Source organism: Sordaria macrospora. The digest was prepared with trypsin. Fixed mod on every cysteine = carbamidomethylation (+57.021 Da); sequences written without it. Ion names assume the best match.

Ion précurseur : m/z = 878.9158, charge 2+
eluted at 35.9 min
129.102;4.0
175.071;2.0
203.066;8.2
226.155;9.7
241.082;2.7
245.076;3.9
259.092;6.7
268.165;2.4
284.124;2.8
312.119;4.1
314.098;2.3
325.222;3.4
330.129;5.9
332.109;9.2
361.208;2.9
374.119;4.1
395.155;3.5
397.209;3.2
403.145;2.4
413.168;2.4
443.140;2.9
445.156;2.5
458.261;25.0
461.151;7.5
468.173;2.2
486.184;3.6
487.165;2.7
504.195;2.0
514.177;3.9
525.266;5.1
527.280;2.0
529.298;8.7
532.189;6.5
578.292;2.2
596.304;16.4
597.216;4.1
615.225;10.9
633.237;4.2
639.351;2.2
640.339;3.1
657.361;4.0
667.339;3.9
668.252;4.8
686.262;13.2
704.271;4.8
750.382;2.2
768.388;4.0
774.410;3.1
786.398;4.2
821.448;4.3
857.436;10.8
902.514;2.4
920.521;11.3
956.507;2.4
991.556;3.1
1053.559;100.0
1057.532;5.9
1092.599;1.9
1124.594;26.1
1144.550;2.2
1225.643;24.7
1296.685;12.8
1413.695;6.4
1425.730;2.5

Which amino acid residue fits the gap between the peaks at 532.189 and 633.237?
The two peaks differ by 101.048; this matches threonine (T), residue mass 101.048.

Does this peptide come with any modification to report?
No, there is none to report.

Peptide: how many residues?
17 amino acid residues.

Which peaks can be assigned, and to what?
mz,ion
1053.559,y10
1124.594,y11
458.261,y4
1225.643,y12
596.304,PVAEQA internal
686.262,b7-H2O
1296.685,y13
615.225,b6-H2O
857.436,y8
226.155,PK internal
332.109,b3
529.298,y5
203.066,b2
461.151,b4
259.092,EE internal
532.189,b5
330.129,EEA internal
525.266,PVAEQ internal
704.271,b7
633.237,b6
786.398,y7
374.119,DEE internal
312.119,EEA-H2O internal
657.361,y6
768.388,y7-H2O
245.076,DE internal
514.177,b5-H2O
325.222,PKV internal
397.209,PVAE internal
361.208,y3
443.140,b4-H2O
241.082,EE-H2O internal
1425.730,y14
445.156,DEEA internal
956.507,y9
268.165,APV internal
314.098,b3-H2O
639.351,y6-H2O
527.280,y10²⁺
175.071,a2
504.195,a5

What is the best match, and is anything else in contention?
SDEEATAPVAEQAPKVD
Probability: 99%
Other candidates: none found